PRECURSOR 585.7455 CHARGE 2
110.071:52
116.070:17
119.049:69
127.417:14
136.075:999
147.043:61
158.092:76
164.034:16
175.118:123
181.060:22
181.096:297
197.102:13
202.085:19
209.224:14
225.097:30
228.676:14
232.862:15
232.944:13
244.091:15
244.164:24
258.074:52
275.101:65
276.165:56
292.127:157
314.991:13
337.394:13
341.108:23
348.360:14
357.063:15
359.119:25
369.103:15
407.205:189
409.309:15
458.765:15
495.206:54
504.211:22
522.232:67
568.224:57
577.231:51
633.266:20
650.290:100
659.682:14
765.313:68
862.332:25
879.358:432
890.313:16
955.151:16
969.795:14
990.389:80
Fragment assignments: y1 +R 175.118, y2 +T 276.165, y3 +M 407.205, y4 +D 522.232, y5 +Q 650.290, y6 +D 765.313, y7 +N 879.358, y8++ +Q 504.211, b2 +YQ 292.127, y1-NH3 158.092, y5-NH3 633.266, y7-NH3 862.332, y8-NH3 990.389, y8-H2O++ 495.206, b2-NH3 275.101, precursor-NH3++ 577.231, int. DQ 244.091, int. DQD 359.119, immonium Y 136.075
Candidate sequences: {"YQNDQDMTR": "99%"}
Modifications: none | Molecular formula: C46H71N15O19S | Calculated monoisotopic mass: 1169.4771 Da | Error: -0.6 ppm | Matched intensity: 73% | Backbone bonds with an ion: 8 of 8 | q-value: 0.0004 | Precursor neutral mass: 1169.476 Da

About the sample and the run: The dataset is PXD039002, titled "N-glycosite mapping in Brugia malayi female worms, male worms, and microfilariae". The sample comes from Brugia malayi. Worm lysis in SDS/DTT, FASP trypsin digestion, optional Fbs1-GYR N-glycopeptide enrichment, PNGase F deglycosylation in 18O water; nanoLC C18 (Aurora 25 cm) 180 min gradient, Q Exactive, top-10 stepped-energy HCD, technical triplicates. Sample details: material: whole worms; time: adult female; treatment: PNGase F deglycosylation in 18O water; extract: total tryptic peptides (no enrichment). Protein cleavage by trypsin. Instrument: Q Exactive; fragmentation: HCD.